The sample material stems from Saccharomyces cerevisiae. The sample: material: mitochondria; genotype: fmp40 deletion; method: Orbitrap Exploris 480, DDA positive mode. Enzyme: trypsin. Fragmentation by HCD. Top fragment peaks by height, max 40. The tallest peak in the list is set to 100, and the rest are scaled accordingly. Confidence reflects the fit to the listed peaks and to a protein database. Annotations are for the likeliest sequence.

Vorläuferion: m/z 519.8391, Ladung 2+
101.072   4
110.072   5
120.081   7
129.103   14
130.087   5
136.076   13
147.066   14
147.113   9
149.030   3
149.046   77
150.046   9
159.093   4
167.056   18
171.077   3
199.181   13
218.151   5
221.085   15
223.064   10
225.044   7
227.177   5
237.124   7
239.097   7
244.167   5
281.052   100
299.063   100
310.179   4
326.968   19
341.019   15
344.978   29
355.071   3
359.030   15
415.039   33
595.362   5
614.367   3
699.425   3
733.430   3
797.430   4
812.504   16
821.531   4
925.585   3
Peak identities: 147.11 is y1 +K | 218.15 is y2 +A | 699.43 is y6 | 812.50 is y7 +L | 925.59 is y8 +I | 227.18 is b2 +II | 821.53 is b7 | 129.10 is y1-H2O | 130.09 is y1-NH3 | 199.18 is a2
Likeliest peptide: IILLRPN(+0.98)AK - 70% or another sequence or form - 30%